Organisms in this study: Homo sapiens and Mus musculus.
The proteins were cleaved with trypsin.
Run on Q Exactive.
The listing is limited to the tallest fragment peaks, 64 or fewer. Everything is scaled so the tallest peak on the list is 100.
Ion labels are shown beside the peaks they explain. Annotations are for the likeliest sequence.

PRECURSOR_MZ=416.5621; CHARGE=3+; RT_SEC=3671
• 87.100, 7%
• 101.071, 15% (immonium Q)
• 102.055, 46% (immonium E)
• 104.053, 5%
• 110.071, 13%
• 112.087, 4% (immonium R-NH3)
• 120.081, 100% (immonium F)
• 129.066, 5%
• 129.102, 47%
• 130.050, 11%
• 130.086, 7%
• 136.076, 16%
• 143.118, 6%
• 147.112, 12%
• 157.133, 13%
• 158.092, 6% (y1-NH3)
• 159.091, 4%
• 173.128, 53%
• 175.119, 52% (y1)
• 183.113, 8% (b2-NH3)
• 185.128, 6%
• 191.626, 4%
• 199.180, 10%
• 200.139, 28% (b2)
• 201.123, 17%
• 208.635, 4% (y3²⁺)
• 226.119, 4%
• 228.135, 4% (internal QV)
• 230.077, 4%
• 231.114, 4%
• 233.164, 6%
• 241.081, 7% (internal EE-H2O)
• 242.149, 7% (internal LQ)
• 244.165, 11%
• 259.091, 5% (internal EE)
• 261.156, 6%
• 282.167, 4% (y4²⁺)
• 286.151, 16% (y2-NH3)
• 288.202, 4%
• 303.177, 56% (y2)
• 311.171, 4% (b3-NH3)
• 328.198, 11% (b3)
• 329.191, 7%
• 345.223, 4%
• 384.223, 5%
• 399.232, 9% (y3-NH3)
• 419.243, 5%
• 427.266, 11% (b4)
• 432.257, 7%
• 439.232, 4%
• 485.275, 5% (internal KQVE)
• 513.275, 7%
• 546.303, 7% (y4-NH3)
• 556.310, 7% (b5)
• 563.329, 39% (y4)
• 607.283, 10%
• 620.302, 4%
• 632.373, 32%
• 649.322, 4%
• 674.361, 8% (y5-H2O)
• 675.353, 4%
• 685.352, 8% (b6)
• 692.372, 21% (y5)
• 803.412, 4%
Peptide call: AKQVEEFLQR
Conf.: high, 99%
Next best: none close
Monoisotopic mass: 1246.6670 Da
Bonds covered: 8 of 9
Organism: Homo sapiens
Residues the ladder does not order: A1-K2